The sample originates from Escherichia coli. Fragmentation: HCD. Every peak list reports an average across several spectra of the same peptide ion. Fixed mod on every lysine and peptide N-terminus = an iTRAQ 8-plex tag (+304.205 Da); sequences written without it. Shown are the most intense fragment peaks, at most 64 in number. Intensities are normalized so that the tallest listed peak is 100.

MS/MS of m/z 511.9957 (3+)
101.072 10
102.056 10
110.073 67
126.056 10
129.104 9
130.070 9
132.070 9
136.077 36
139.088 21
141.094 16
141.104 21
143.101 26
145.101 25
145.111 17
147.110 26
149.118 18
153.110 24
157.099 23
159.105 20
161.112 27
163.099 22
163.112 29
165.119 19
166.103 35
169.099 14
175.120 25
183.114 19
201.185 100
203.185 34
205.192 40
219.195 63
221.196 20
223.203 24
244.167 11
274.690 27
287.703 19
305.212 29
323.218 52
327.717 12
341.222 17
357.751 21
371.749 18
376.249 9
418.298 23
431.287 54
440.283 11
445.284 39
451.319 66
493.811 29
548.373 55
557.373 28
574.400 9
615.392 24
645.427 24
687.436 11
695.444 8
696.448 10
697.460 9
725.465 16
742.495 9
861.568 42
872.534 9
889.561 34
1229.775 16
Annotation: 451.319 [y_1] | 548.373 [y_2] | 274.690 [y_2^2] | 645.427 [y_3] | 323.218 [y_3^2] | 418.298 [b_1] | 574.400 [b_2] | 287.703 [b_2^2] | 742.495 [b_4] | 371.749 [b_4^2] | 889.561 [b_5] | 445.284 [b_5^2] | 493.811 [b_6^2] | 557.373 [b_2-NH3] | 327.717 [b_3-NH3^2] | 725.465 [b_4-NH3] | 872.534 [b_5-NH3] | 861.568 [a_5] | 305.212 [intact tag]
Likeliest peptide: LRPAFPPK, very high
PTMs: only the fixed ones
Calculated monoisotopic mass: 1532.9652 Da
Share of listed intensity explained: 34%
Cleavages seen: 6 of 7
Source protein: Succinate dehydrogenase flavoprotein subunit (sdhA, P0AC41)
Location: 577-584